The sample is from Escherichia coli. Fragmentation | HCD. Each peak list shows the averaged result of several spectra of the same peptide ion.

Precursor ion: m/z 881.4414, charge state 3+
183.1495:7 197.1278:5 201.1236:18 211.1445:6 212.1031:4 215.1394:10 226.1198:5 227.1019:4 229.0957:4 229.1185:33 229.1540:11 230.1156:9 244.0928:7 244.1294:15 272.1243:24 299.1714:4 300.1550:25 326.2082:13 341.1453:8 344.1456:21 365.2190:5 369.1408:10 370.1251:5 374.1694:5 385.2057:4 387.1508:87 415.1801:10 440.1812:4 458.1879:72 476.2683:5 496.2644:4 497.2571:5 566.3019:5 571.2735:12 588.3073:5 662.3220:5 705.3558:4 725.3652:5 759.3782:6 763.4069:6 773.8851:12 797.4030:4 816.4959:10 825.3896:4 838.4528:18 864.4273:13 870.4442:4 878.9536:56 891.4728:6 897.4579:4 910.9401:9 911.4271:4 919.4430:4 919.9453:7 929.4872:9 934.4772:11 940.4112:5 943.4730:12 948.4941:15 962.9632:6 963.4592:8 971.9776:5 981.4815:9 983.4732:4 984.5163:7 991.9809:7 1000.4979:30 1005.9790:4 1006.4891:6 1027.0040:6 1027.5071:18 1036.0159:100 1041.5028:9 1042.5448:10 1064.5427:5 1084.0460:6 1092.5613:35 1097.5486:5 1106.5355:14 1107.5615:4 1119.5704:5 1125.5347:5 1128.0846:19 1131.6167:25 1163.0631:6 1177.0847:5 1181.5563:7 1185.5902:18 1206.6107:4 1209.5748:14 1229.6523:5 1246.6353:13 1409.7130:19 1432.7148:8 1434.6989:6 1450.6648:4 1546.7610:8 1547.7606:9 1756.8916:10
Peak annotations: y4 (476.2683), y7 (816.4959), y9 (1131.6167), y9^2 (566.3019), y10 (1246.6353), y11 (1409.7130), y11^2 (705.3558), y12 (1546.7610), y12^2 (773.8851), y14 (1756.8916), y14^2 (878.9536), y15^2 (943.4730), y16^2 (1000.4979), y17^2 (1036.0159), y18^2 (1092.5613), b2 (229.1185), b3 (344.1456), b9 (983.4732), b17^2 (1005.9790), b18^2 (1084.0460), y14-NH3^2 (870.4442), y15-H2O^2 (934.4772), y16-NH3^2 (991.9809), y17-H2O^2 (1027.0040), y17-NH3^2 (1027.5071), a2 (201.1236), int(PL-CO) (183.1495), int(PL) (211.1445), int(EP) (227.1019), int(T[Methyl]I) (229.1540), int(NE) (244.0928), int(IAN) (299.1714), int(NEP) (341.1453), b17^2 isotope (1006.4891), y12 isotope (1547.7606)
Possible identities: {"DLDT[Methyl]IANEPLHYDWEALRESIK": 0.99}
Elemental formula: C118H180N30O39
Cleavages seen: 15 of 21
From protein: Ribonucleoside-diphosphate reductase 1 subunit alpha (nrdA, P00452)
Protein positions: 586-607
Order not shown by the fragments: D1-L2, W14-E15, A16-L17, E19-K22